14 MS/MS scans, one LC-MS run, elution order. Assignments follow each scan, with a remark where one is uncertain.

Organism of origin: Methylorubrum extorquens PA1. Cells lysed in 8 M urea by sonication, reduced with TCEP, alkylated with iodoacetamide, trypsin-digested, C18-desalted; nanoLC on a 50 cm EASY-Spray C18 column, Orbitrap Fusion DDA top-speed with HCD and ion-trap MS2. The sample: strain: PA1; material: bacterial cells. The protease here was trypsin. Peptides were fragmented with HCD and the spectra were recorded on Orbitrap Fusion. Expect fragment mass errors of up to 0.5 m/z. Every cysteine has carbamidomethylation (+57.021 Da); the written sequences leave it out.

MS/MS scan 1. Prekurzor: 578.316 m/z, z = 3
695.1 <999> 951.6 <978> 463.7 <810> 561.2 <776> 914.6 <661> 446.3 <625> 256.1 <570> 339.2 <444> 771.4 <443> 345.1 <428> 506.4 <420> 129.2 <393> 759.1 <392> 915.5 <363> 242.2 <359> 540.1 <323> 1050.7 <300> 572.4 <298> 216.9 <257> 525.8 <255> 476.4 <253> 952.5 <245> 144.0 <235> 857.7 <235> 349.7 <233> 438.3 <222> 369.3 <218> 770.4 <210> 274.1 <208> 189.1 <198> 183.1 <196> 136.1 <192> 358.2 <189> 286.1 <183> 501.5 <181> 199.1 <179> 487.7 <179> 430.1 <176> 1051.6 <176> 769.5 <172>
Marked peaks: 446.3 = y4, 561.2 = y5, 349.7 = y6++, 951.6 = y9, 476.4 = y9++, 1050.7 = y10, 525.8 = y10++, 487.7 = y14+++, 759.1 = y15++, 506.4 = y15+++, 540.1 = y16+++, 216.9 = b2, 274.1 = b3, 430.1 = b13+++, 501.5 = b15+++, 199.1 = b2-H2O, 256.1 = b3-H2O, 189.1 = a2, 345.1 = y3 or b4, 463.7 = y13+++ or b14+++, 695.1 = y13++ or b14++, 572.4 = precursor-H2O+++, 952.5 = y9 isotope, 1051.6 = y10 isotope
Peptide call: DTGAPIKVPVGHN(+0.98)TLGR (prob. 98%)
Modified residues: deamidation on N13; Bonds covered: 9 of 16; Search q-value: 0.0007

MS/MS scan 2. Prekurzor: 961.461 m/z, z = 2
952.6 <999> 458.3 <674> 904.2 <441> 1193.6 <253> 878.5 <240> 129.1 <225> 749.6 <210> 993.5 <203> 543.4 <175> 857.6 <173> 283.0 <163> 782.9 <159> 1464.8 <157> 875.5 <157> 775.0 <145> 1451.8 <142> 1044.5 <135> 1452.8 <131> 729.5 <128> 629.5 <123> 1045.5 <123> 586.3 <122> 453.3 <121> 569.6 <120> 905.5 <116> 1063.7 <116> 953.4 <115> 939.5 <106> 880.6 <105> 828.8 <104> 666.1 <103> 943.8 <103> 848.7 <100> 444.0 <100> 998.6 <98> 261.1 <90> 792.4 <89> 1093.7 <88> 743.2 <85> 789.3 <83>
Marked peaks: 458.3 = y4, 586.3 = y5, 749.6 = y6, 878.5 = y7, 993.5 = y8, 1193.6 = y10, 1451.8 = y12, 782.9 = y13++, 875.5 = y15++, 904.2 = y16++, 729.5 = b7, 1044.5 = b10, 1464.8 = b13, 453.3 = b5-H2O, 952.6 = precursor-H2O++, 1452.8 = y12 isotope
Peptide call: N(+0.98)GGKLEESLDEYKPEGR (prob. 98%)
Modified residues: deamidation on N1; Bonds covered: 10 of 16; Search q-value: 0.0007

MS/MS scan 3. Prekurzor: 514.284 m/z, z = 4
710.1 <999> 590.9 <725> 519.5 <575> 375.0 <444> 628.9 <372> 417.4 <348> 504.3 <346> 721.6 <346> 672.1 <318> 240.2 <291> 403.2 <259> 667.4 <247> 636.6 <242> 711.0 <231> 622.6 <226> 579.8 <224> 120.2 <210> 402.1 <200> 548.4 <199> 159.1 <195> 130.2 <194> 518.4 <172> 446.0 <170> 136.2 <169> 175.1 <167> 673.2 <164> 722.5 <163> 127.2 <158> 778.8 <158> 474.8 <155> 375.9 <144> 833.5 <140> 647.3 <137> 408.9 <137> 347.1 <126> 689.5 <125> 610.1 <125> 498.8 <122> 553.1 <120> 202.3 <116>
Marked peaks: 175.1 = y1, 403.2 = y3, 202.3 = y3++, 504.3 = y4, 667.4 = y5, 710.1 = y12++, 778.8 = y13++, 519.5 = y13+++, 553.1 = y14+++, 590.9 = y15+++, 136.2 = immonium Y
Peptide call: (+43.01)-KLLTHPDRNGIVYTLDR (prob. 70%) or K(+43.01)LLTHPDRNGIVYTLDR (prob. 5%)
Too few site-determining ions to place the modification firmly.

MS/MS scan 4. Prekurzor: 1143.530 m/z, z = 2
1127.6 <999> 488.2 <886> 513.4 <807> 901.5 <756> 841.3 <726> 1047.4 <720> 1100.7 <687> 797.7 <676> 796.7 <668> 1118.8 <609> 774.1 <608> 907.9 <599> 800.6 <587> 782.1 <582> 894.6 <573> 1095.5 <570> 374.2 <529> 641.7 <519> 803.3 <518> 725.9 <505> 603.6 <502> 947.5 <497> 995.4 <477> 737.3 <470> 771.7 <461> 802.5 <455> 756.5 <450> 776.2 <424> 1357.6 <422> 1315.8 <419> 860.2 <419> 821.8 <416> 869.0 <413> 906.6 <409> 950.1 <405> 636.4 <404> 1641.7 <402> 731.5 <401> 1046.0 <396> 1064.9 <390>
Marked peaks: 488.2 = y5, 731.5 = y8, 802.5 = y9, 901.5 = y10, 1100.7 = y12, 1641.7 = y16, 821.8 = y16++
Peptide call: AFIEALHDECQAVAGAN(+0.98)GNAAR (prob. 60%)

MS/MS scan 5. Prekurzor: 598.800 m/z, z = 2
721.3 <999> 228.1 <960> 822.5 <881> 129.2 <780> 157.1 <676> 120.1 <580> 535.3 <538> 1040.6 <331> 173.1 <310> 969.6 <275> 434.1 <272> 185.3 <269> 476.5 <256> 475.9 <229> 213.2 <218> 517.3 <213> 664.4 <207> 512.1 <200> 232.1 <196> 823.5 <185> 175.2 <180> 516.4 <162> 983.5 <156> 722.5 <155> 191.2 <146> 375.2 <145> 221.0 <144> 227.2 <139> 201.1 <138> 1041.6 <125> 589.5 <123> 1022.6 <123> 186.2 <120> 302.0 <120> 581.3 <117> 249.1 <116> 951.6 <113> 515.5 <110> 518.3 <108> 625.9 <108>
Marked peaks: 175.2 = y1, 232.1 = y2, 434.1 = y4, 535.3 = y5, 664.4 = y6, 721.3 = y7, 822.5 = y8, 969.6 = y9, 1040.6 = y10, 157.1 = b1, 228.1 = b2, 375.2 = b3, 1022.6 = b10, 517.3 = y5-H2O, 951.6 = y9-H2O, 129.2 = a1, 476.5 = b4 or y9-H2O++, 120.1 = immonium F, 722.5 = y7 isotope, 823.5 = y8 isotope, 1041.6 = y10 isotope
Peptide call: (+43.01)-IAFTGETTTGR (prob. 90%)
Modified residues: carbamylation on the N-terminus; Bonds covered: 9 of 10; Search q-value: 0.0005

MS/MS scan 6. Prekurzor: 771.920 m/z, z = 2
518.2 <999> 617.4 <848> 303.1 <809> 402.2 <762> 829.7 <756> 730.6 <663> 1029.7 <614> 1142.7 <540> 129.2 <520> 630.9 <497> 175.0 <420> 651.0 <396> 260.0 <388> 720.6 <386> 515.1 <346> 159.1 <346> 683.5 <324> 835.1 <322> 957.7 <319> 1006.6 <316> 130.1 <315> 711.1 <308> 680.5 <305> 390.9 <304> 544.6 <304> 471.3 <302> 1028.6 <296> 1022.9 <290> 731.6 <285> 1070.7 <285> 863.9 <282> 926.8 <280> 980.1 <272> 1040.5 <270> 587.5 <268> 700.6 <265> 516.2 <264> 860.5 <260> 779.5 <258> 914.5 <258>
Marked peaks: 683.5 = y6, 1028.6 = y9, 515.1 = b4, 860.5 = b7, 1070.7 = b9, 175.0 = y1 or b1, 303.1 = y2 or b2, 402.2 = b3 or y3
Peptide call: (+43.01)-MQVIDTEIPAVKR (prob. 30%)

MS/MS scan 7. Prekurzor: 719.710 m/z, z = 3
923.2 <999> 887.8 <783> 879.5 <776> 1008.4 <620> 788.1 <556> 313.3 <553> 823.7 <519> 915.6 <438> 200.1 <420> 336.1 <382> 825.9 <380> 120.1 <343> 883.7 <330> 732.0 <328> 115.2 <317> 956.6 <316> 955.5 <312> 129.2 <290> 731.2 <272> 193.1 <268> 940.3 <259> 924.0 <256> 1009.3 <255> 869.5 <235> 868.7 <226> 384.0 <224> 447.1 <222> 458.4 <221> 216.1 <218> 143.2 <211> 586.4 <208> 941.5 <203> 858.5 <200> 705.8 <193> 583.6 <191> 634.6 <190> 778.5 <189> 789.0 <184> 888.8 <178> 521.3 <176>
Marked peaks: 731.2 = y15++, 788.1 = y16++, 823.7 = y17++, 887.8 = y18++, 923.2 = y19++, 1008.4 = y21++, 143.2 = b1, 200.1 = b2, 313.3 = b3, 583.6 = b6, 868.7 = b9, 129.2 = y1-H2O, 940.3 = b19-H2O++, 115.2 = a1
Peptide call: (+43.01)-VGLAQAIATAEGKAEGEEKGGK (prob. 40%)

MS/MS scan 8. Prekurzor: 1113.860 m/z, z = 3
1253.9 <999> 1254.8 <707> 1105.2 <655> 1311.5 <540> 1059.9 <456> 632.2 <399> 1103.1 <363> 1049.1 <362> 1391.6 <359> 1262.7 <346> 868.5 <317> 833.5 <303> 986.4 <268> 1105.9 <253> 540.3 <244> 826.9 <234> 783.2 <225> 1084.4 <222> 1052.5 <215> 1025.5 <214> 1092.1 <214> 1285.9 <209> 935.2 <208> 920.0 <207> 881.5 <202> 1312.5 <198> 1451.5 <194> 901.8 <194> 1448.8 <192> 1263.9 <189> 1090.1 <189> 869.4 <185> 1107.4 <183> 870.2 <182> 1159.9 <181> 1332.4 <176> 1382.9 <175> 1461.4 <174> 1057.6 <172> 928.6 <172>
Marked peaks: 1262.7 = y12, 632.2 = y12++, 1105.2 = y22++, 1253.9 = y25++, 1311.5 = y26++, 1391.6 = y27++, 1090.1 = y33+++, 833.5 = b9, 540.3 = b7-H2O, 1263.9 = y12 isotope
Peptide call: AGGDGSLCDPAEITSSGLSGEDPHAHAALALFSK at M+1 (prob. 60%)

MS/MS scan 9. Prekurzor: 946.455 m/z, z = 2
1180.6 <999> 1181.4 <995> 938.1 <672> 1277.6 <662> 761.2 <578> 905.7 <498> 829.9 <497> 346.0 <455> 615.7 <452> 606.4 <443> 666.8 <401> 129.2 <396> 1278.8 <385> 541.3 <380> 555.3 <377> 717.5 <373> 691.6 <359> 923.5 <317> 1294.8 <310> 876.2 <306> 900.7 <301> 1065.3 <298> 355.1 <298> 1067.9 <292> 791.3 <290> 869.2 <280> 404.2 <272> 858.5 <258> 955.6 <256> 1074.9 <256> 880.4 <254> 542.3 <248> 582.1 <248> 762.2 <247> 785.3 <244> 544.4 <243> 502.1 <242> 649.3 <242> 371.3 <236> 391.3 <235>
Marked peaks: 404.2 = y3, 606.4 = y5, 905.7 = y7, 1277.6 = y10, 502.1 = b4, 858.5 = b7, 355.1 = b3-H2O, 129.2 = a1
Peptide call: (+43.01)-ISEEINEEWISDKTR (prob. 65%)

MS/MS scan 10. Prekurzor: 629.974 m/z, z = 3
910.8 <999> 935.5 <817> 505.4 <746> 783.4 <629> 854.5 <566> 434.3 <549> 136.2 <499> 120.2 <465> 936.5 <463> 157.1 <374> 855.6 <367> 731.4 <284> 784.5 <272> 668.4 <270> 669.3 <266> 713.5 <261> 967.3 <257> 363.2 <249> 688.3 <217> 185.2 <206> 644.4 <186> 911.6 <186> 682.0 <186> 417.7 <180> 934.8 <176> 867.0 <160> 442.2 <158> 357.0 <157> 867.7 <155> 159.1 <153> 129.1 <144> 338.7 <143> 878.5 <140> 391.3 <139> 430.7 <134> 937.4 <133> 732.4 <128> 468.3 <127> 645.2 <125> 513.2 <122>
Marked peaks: 363.2 = y3, 434.3 = y4, 505.4 = y5, 668.4 = y6, 783.4 = y7, 854.5 = y8, 688.3 = y13++, 442.2 = b3, 513.2 = b4, 644.4 = b5, 731.4 = b6, 878.5 = b7, 935.5 = b8, 157.1 = y1-H2O or b2++, 468.3 = b8++ or y9-H2O++, 120.2 = immonium F, 136.2 = immonium Y, 732.4 = b6 isotope, 784.5 = y7 isotope, 855.6 = y8 isotope, 936.5 = b8 isotope
Peptide call: (+43.01)-RLEAMSFGVADYAASTR (prob. 70%)

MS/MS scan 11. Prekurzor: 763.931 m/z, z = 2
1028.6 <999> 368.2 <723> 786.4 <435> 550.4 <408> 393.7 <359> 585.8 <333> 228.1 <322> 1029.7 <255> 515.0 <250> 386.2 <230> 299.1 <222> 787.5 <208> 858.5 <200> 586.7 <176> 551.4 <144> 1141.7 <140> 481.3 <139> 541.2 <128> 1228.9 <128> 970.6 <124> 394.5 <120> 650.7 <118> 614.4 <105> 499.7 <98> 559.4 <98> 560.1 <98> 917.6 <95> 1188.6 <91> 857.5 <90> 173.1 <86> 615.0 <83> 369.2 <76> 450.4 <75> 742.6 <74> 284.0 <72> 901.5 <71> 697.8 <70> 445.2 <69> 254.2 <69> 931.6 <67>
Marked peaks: 931.6 = y8, 1028.6 = y9, 515.0 = y9++, 1141.7 = y10, 1228.9 = y11, 615.0 = y11++, 650.7 = y12++, 228.1 = b2, 299.1 = b3, 386.2 = b4, 368.2 = b4-H2O, 481.3 = b5-H2O, 369.2 = b4-H2O isotope, 1029.7 = y9 isotope
Peptide call: (+43.01)-ALASLPSLDELRAK (prob. 35%)

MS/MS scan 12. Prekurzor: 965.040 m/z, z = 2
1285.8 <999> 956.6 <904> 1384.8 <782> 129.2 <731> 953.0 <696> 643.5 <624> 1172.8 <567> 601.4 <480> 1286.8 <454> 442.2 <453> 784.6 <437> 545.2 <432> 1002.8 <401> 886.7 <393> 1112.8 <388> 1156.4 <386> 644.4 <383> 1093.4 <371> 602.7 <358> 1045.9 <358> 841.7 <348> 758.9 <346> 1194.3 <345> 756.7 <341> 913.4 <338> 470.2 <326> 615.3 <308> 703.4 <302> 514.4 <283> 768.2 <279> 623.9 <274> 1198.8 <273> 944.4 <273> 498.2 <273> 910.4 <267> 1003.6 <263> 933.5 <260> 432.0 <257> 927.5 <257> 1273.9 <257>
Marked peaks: 643.5 = y6, 756.7 = y7, 956.6 = y9, 1172.8 = y11, 1285.8 = y12, 1384.8 = y13, 545.2 = b4, 129.2 = y1-H2O
Peptide call: (+43.01)-MKELVITDSILPTQAVK (prob. 35%)

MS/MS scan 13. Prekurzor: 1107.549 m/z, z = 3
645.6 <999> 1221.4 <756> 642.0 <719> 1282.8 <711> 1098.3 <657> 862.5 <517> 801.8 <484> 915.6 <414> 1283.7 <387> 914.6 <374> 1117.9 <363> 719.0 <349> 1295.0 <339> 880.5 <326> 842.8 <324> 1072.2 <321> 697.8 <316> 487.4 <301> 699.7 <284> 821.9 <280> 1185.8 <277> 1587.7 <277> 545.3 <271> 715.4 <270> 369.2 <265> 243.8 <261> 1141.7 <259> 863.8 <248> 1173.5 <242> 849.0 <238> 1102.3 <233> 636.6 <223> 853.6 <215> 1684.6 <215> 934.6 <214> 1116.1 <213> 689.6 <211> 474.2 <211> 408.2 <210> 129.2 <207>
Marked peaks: 487.4 = y4, 914.6 = y7, 1185.8 = y10, 1282.8 = y11, 642.0 = y11++, 699.7 = y12++, 1221.4 = y22++, 1295.0 = y23++, 863.8 = y23+++, 408.2 = b3, 545.3 = b4, 880.5 = b7, 1587.7 = b28++, 129.2 = y1-H2O, 715.4 = b6-H2O, 862.5 = b7-H2O, 1283.7 = y11 isotope
Peptide call: MYIHTSFPN(+0.98)NTFALGLDDPGTILWQDKPK (prob. 25%) or MYIHTSFPNN(+0.98)TFALGLDDPGTILWQDKPK (prob. 20%) or MYIHTSFPNNTFALGLDDPGTILWQ(+0.98)DKPK (prob. 5%)
Too few site-determining ions to place the modification firmly.

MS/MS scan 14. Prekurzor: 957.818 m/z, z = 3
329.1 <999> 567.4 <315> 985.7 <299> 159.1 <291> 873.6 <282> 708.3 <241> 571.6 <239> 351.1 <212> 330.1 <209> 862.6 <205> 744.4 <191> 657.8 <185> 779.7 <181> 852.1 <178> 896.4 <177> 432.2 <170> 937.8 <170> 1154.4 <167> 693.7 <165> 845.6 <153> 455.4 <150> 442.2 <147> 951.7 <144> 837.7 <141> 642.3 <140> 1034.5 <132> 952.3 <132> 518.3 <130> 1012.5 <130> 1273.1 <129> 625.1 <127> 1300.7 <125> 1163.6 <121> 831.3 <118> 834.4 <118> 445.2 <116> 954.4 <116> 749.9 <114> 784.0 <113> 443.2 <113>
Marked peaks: 329.1 = y3, 442.2 = y4, 642.3 = y6, 1300.7 = y12, 744.4 = y13++, 779.7 = y14++, 351.1 = b3, 708.3 = b6, 657.8 = b12++, 693.7 = b13++, 852.1 = y15-H2O++, 1034.5 = b10-H2O, 567.4 = b11-H2O++, 159.1 = immonium W
Peptide call: (+43.01)-HVAPLFAGDTVYAWSEVLETAELPGR (prob. 35%)